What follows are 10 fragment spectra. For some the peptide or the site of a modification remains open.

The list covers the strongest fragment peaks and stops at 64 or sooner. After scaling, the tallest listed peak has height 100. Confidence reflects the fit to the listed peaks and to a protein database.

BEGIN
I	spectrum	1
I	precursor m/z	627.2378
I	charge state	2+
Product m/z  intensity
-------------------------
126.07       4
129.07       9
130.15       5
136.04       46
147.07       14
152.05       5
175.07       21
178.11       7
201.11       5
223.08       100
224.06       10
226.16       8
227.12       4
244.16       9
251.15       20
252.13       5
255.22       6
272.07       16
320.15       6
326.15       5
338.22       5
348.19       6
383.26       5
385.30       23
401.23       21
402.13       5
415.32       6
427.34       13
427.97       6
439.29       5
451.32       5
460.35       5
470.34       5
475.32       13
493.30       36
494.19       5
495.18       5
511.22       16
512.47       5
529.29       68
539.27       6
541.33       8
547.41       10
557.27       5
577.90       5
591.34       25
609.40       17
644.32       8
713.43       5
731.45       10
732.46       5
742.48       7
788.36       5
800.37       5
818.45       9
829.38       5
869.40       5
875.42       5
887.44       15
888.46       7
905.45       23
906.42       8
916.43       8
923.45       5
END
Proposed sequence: SYSSSSSS(+79.97)PER (95%)
Modifications: phosphorylation on S8 | From protein: Zinc finger Ran-binding domain-containing protein 2 (Zranb2, Q9R020) | Stretches of unproven order: S1-Y2, S5-S8, P9-E10
Fragment matches:
a2: 223.08
immonium Y: 136.04
y9-H2O²⁺: 493.30
y9-H3PO4: 905.45
y1: 175.07
y3: 401.23
b2: 251.15
y7-H3PO4: 731.45
y8-H3PO4: 818.45
y9-H3PO4 iso1: 906.42
y6-H3PO4: 644.32
y8: 916.43
y7²⁺: 415.32
b3-H2O: 320.15
y3-H2O: 383.26
b3: 338.22
y4-H3PO4: 470.34
y3 iso1: 402.13
y5-H3PO4: 557.27
y7-H3PO4 iso1: 732.46
y7: 829.38

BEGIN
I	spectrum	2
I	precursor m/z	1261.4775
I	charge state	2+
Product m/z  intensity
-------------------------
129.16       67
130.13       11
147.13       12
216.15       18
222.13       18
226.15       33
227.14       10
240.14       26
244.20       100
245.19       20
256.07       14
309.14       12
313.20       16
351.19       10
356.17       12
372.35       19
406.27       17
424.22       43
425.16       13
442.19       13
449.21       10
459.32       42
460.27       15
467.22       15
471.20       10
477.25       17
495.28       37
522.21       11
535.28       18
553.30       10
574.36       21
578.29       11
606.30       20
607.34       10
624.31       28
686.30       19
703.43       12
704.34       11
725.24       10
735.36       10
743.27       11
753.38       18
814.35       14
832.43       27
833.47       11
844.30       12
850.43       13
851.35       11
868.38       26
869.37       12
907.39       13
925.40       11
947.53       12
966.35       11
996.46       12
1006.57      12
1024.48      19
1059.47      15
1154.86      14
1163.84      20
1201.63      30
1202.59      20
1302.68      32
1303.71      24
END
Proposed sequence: (-17.03)-QKS(+79.97)DAEEDGVTGS(+79.97)QDEEDSKPK (70%) / (-17.03)-QKS(+79.97)DAEEDGVT(+79.97)GSQDEEDSKPK (30%)
From protein: Calnexin (Canx, P35564)
Fragment matches (best match):
y2: 244.20
y1-H2O: 129.16
b4-H3PO4: 424.22
y4: 459.32
b5-H3PO4: 495.28
y2-H2O: 226.15
y12-H3PO4: 1302.68
y11-H3PO4: 1201.63
b6-H3PO4: 624.31
y7: 832.43
b8-H3PO4: 868.38
b2: 240.14
y12-H3PO4 iso1: 1303.71
y5: 574.36
y11-H3PO4 iso1: 1202.59
b10-H3PO4: 1024.48
y3: 372.35
b2-H2O: 222.13
b7-H3PO4: 753.38
y4 iso1: 460.27
b4-H3PO4 iso1: 425.16
b8-H3PO4 iso1: 869.37
y6: 703.43
b3-H3PO4: 309.14
y8: 947.53
y1: 147.13
b4: 522.21
y7 iso1: 833.47
b7: 851.35
b8: 966.35
b9-H3PO4: 925.40

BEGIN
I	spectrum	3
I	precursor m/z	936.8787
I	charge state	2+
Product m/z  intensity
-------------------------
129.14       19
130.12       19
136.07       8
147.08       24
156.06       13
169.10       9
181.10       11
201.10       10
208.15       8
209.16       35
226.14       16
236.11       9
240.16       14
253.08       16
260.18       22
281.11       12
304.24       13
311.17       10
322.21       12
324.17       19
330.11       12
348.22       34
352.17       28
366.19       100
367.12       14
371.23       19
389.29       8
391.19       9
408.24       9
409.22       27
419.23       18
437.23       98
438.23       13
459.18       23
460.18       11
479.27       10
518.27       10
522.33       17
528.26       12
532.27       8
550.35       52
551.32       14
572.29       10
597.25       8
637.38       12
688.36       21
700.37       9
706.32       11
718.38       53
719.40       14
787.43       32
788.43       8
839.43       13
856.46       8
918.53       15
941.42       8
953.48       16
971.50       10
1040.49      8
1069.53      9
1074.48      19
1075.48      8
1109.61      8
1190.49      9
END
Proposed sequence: LDHALSS(+79.97)PSS(+79.97)PCEEIK (75%) / LDHALSS(+79.97)PS(+79.97)SPCEEIK (15%)
From protein: Phytanoyl-CoA hydroxylase-interacting protein-like (Phyhipl, Q8BGT8)
Fragment matches (best match):
b3: 366.19
b4: 437.23
y6: 718.38
b5: 550.35
b3-H2O: 348.22
y7-H3PO4: 787.43
a4: 409.22
y1: 147.08
y2: 260.18
y1-H2O: 129.14
y3-H2O: 371.23
b4-H2O: 419.23
a5: 522.33
b3 iso1: 367.12
y6 iso1: 719.40
b5 iso1: 551.32
b4 iso1: 438.23
b6: 637.38
b7-H3PO4: 706.32
y9-H3PO4: 971.50
y4: 518.27
a2: 201.10
y9: 1069.53
y6-H2O: 700.37
y7-H3PO4 iso1: 788.43
b5-H2O: 532.27
y3: 389.29

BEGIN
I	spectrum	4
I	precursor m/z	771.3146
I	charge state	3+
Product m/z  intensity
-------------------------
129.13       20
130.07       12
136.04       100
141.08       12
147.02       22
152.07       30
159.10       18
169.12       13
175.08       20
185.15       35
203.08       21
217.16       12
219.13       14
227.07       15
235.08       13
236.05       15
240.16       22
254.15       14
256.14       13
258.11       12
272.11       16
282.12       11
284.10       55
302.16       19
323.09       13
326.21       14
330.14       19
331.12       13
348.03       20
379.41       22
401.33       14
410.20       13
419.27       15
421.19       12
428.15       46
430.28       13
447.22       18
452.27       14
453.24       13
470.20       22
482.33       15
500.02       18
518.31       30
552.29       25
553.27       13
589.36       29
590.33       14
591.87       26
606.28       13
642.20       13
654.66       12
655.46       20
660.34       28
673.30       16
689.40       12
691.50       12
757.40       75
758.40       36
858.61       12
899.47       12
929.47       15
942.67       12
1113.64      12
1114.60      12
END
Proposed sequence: ASVAS(+79.97)DPES(+79.97)PPGGNEPAAASGQR (95%)
Modifications: phosphorylation on S5 and phosphorylation on S9 | From protein: mRNA cap guanine-N(7) methyltransferase (Rnmt, Q9D0L8) | Stretches of unproven order: A1-S2, A4-P10, P11-E15, S20-G21
Fragment matches:
y8: 757.40
y8 iso1: 758.40
y5: 518.31
y2²⁺: 152.07
y6: 589.36
y7: 660.34
y8²⁺: 379.41
b3-H2O: 240.16
y1: 175.08
y4: 447.22
b2: 159.10
y6 iso1: 590.33
y13²⁺: 606.28
y15-H3PO4²⁺: 689.40
b3: 258.11
b2-H2O: 141.08

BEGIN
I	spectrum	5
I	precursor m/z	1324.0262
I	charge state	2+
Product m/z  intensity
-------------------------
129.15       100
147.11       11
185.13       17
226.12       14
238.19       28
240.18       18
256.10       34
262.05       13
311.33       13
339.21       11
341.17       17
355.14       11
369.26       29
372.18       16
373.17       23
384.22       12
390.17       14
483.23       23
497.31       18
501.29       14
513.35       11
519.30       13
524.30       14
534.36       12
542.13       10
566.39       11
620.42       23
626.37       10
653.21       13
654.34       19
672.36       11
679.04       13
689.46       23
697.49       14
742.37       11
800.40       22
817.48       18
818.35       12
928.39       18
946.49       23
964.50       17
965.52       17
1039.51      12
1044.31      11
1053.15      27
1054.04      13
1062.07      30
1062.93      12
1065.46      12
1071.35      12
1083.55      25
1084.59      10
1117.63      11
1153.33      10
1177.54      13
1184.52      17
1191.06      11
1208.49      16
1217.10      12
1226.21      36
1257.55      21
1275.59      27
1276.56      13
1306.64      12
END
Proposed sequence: AEKPSALNS(+79.97)EEETHEQS(+79.97)TEQDK (80%) / AEKPS(+79.97)ALNSEEETHEQS(+79.97)TEQDK (5%)
From protein: SPARC-like protein 1 (Sparcl1, P70663)
Fragment matches (best match):
y1-H2O: 129.15
y9-H3PO4: 1083.55
y3-NH3: 373.17
y8-H3PO4: 946.49
y5: 620.42
y7-H3PO4: 817.48
y10-H3PO4: 1184.52
y3-H2O: 372.18
y4-H2O: 501.29
y3: 390.17
b7: 697.49
y4: 519.30
y2: 262.05
y7-H3PO4 iso1: 818.35
b5: 513.35
b6-H2O: 566.39
y1: 147.11
y8: 1044.31
y9-H3PO4 iso1: 1084.59

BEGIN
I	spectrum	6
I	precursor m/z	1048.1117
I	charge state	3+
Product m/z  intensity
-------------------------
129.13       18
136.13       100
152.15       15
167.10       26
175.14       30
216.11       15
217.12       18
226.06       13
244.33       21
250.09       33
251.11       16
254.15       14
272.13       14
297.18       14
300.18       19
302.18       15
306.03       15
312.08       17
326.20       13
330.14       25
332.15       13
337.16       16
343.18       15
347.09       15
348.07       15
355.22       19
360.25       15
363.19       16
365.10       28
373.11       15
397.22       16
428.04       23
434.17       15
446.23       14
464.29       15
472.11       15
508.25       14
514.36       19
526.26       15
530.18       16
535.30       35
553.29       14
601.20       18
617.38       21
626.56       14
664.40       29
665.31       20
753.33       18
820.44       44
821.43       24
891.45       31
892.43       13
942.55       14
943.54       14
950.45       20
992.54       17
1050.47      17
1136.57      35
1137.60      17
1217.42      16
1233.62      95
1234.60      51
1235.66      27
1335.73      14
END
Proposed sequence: no peptide assigned

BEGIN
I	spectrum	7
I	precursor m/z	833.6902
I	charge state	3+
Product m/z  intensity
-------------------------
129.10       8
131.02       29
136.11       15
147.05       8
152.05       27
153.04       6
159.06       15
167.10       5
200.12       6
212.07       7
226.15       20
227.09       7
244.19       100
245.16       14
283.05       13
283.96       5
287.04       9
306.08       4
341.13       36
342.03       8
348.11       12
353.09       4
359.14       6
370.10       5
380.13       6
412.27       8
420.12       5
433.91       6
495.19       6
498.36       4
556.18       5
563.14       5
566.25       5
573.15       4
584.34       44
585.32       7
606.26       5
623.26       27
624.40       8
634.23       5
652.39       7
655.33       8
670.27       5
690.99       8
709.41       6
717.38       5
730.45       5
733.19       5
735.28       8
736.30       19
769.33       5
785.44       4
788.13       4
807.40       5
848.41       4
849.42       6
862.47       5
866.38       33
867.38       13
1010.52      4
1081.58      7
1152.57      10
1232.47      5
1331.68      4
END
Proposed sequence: SAQDGNNAS(+79.97)PSHTASQPNAPQDPK (60%) / SAQDGNNASPS(+79.97)HTASQPNAPQDPK (20%) / SAQDGNNASPSHT(+79.97)ASQPNAPQDPK (10%)
From protein: E3 ubiquitin-protein ligase DZIP3 (Dzip3, Q7TPV2)
Fragment matches (best match):
y2: 244.19
y5: 584.34
y3-H2O: 341.13
y8: 866.38
a2: 131.02
y2-H2O: 226.15
b2: 159.06
y8 iso1: 867.38
y11: 1152.57
b3: 287.04
y1-H2O: 129.10
y6: 655.33
y1: 147.05
y5 iso1: 585.32
y10: 1081.58
y8²⁺: 433.91
y8-NH3: 849.42
y3: 359.14
y7: 769.33
b7-NH3: 670.27
y5-H2O: 566.25
b6-NH3: 556.18
b6: 573.15
y8-H2O: 848.41

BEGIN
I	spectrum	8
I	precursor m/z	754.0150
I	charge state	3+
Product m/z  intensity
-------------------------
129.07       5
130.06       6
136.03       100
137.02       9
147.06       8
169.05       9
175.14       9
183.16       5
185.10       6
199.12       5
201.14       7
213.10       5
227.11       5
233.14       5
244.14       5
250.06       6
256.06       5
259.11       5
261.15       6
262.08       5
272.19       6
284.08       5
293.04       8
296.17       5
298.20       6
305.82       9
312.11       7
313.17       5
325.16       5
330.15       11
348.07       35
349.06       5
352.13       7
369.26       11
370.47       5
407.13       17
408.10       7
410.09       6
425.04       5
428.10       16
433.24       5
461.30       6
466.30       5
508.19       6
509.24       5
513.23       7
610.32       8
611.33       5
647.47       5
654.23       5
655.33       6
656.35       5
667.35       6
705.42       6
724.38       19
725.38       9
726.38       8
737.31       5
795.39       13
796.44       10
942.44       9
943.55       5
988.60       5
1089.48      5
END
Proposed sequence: ISPAPSDSS(+79.97)PGELFAGGPGSPPR (65%) / ISPAPSDS(+79.97)SPGELFAGGPGSPPR (15%) / ISPAPS(+79.97)DSSPGELFAGGPGSPPR (15%)
From protein: PH domain leucine-rich repeat-containing protein phosphatase 1 (Phlpp1, Q8CHE4)
Fragment matches (best match):
y8: 724.38
y9: 795.39
y3 or b4: 369.26
y1: 175.14
y10: 942.44
y6²⁺: 305.82
y8 iso1: 725.38
y6: 610.32
b2: 201.14
y5: 513.23
y7: 667.35
y2: 272.19
b3: 298.20
b5: 466.30
b8-H2O: 737.31
b2-H2O: 183.16
y10 iso1: 943.55

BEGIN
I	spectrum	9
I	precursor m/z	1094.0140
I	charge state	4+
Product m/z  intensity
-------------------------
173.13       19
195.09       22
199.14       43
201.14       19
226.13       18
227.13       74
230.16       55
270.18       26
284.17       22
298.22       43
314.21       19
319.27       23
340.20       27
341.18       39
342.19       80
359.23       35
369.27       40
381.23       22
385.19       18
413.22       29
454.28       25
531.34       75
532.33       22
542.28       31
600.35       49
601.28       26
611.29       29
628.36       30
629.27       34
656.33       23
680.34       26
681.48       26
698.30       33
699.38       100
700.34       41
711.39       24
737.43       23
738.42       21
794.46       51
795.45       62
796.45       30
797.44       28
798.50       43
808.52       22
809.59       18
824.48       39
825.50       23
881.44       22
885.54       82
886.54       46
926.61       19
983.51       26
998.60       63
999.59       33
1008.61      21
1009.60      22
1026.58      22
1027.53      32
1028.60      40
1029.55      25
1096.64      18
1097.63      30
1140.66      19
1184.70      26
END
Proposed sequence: no confident match

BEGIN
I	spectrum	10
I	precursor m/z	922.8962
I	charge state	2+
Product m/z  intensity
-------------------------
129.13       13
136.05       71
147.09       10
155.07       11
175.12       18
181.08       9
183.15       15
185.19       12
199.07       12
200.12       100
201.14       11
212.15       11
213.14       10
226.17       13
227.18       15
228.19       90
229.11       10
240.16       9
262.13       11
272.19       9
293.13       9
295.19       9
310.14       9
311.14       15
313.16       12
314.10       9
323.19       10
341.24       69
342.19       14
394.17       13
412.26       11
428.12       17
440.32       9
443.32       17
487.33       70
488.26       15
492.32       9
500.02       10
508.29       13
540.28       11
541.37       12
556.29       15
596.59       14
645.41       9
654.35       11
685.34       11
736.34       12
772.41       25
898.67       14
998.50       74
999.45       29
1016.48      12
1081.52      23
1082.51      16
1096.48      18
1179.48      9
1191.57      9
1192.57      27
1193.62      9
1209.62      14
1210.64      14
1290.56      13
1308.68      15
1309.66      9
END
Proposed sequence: NILVQT(+79.97)PESES(+79.97)PQSR (98%)
Modifications: phosphorylation on T6 and phosphorylation on S11 | From protein: E3 ubiquitin-protein ligase TRIM9 (Trim9, Q8C7M3) | Stretches of unproven order: N1-I2, Q5-T6, E8-E10, P12-Q13
Fragment matches:
a2: 200.12
b2: 228.19
y9-H3PO4: 998.50
y4: 487.33
b3: 341.24
y8: 999.45
y7-H3PO4: 772.41
y1: 175.12
y9: 1096.48
y5-H3PO4: 556.29
y4 iso1: 488.26
y6-H3PO4: 685.34
y5: 654.35
a4: 412.26
y2: 262.13
b3-H2O: 323.19
y10-H3PO4: 1179.48
b10: 1191.57
b4: 440.32

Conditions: Sample from Mus musculus. What were the spectra measured on? Orbitrap Fusion Lumos. Fragment masses are of low resolution, good to about 0.5 m/z.